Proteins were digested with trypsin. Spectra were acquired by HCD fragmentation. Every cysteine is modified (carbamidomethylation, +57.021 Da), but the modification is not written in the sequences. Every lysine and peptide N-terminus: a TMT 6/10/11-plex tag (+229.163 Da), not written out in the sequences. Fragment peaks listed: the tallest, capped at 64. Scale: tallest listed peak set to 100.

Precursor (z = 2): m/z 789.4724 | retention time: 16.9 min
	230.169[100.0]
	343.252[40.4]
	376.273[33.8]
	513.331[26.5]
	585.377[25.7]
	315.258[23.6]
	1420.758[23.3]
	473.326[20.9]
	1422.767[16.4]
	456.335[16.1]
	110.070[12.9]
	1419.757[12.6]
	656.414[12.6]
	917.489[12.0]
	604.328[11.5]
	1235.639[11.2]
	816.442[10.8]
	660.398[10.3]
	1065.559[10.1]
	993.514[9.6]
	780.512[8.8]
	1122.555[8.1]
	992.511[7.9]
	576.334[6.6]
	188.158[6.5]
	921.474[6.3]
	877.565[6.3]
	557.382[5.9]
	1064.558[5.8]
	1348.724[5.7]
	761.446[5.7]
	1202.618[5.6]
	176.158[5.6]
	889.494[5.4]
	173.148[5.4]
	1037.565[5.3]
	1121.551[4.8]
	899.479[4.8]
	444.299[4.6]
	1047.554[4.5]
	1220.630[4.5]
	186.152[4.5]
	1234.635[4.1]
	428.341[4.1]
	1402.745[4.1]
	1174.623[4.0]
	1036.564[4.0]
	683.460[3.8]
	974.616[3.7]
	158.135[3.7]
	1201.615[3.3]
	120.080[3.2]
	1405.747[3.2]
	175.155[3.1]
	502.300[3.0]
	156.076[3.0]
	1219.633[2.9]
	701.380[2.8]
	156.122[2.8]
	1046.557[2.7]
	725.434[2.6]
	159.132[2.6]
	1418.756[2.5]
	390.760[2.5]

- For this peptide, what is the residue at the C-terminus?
  Lysine, K.

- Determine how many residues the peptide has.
  It contains 10 residues.

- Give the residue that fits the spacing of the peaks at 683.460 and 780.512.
  Gap: 97.052 | Match: proline (P) | Residue mass: 97.053

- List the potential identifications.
  ITCPPPPIPK [99%]

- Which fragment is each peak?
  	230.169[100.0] [tag ion]
	343.252[40.4] [b1]
	376.273[33.8] [y1]
	513.331[26.5] [?]
	585.377[25.7] [?]
	315.258[23.6] [a1]
	1420.758[23.3] [?]
	473.326[20.9] [y2]
	1422.767[16.4] [?]
	456.335[16.1] [?]
	110.070[12.9] [?]
	1419.757[12.6] [?]
	656.414[12.6] [?]
	917.489[12.0] [?]
	604.328[11.5] [b3]
	1235.639[11.2] [?]
	816.442[10.8] [?]
	660.398[10.3] [?]
	1065.559[10.1] [?]
	993.514[9.6] [?]
	780.512[8.8] [y5]
	1122.555[8.1] [?]
	992.511[7.9] [?]
	576.334[6.6] [a3]
	188.158[6.5] [?]
	921.474[6.3] [?]
	877.565[6.3] [y6]
	557.382[5.9] [?]
	1064.558[5.8] [?]
	1348.724[5.7] [?]
	761.446[5.7] [?]
	1202.618[5.6] [?]
	176.158[5.6] [?]
	889.494[5.4] [?]
	173.148[5.4] [?]
	1037.565[5.3] [?]
	1121.551[4.8] [?]
	899.479[4.8] [?]
	444.299[4.6] [b2]
	1047.554[4.5] [?]
	1220.630[4.5] [?]
	186.152[4.5] [?]
	1234.635[4.1] [?]
	428.341[4.1] [?]
	1402.745[4.1] [?]
	1174.623[4.0] [?]
	1036.564[4.0] [?]
	683.460[3.8] [y4]
	974.616[3.7] [y7]
	158.135[3.7] [?]
	1201.615[3.3] [?]
	120.080[3.2] [?]
	1405.747[3.2] [?]
	175.155[3.1] [?]
	502.300[3.0] [int(PPPPI)]
	156.076[3.0] [?]
	1219.633[2.9] [?]
	701.380[2.8] [b4]
	156.122[2.8] [?]
	1046.557[2.7] [?]
	725.434[2.6] [?]
	159.132[2.6] [?]
	1418.756[2.5] [?]
	390.760[2.5] [y5++]
Likely co-fragmented peptide: LLEACTFHK [z=2] - 456.34: b2, 513.33: y2, 585.38: b3, 656.41: b4, 660.40: y3, 761.45: y4, 816.44: b5, 917.49: b6, 921.47: y5, 992.51: y6, 1064.56: b7, 1121.55: y7, 1201.62: b8, 1234.64: y8